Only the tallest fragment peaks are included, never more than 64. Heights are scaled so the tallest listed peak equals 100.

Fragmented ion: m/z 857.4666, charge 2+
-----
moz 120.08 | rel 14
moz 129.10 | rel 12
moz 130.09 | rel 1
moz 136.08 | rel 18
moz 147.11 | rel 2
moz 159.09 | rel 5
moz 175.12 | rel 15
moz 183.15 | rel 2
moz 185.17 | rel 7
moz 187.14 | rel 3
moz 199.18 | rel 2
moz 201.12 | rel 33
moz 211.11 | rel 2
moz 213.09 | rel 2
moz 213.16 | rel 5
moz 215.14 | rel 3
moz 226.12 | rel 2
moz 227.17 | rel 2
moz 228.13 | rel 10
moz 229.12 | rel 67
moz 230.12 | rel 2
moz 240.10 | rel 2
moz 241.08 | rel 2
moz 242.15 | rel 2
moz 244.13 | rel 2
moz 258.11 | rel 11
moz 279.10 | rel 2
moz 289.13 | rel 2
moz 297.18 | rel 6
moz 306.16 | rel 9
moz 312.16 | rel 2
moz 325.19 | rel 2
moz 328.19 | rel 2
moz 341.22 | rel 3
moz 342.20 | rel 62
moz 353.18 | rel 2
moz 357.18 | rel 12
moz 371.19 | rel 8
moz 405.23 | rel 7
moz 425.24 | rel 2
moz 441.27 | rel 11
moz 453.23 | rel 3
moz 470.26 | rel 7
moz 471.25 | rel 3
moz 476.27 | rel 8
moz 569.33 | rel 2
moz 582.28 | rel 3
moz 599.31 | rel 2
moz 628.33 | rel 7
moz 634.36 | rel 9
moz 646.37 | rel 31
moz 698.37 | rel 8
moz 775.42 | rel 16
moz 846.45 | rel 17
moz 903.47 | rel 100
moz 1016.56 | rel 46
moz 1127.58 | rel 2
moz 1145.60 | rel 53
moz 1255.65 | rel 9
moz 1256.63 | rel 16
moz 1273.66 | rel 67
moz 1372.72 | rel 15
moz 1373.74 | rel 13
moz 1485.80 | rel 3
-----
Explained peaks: y1 = 175.12, y2 = 306.16, y3 = 405.23, y4 = 476.27, y6 = 646.37, y7 = 775.42, y8 = 846.45, y9 = 903.47, y10 = 1016.56, y11 = 1145.60, y12 = 1273.66, y13 = 1372.72, y14 = 1485.80, b2 = 229.12, b3 = 342.20, b4 = 441.27, b5 = 569.33, b6 = 698.37, y2-NH3 = 289.13, y11-H2O = 1127.58, y12-H2O = 1255.65, y12-NH3 = 1256.63, y12-H2O++ = 628.33, b2-H2O = 211.11, a2 = 201.12, int LV-CO = 185.17, int LL-CO = 199.18, int LV = 213.16, int LL = 227.17, int VQ = 228.13, int QE-H2O = 240.10, int IGA = 242.15, int QE = 258.11, int LVQ = 341.22, int QEI-H2O = 353.18, int VQE = 357.18, int QEI = 371.19, int LVQE = 470.26
Interpretation: DLLVQEIGAEGLAVMR
Posterior probability: 0.99
Other contenders: none found
Modified residues: none | Explained intensity: 85% | Bonds covered: 13 of 15 | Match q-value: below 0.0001 | Protein: Probable D-lactate dehydrogenase, mitochondrial (DPMN_171111, A0A9D4IDV7) | Protein positions: 437-452 | Organism: Dreissena polymorpha | Neutral mass: 1712.919 Da

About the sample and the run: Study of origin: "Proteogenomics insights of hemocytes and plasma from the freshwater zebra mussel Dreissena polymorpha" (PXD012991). The sample is from Dreissena polymorpha. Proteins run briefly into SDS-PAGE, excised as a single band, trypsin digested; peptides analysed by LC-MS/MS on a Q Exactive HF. The sample was digested using trypsin.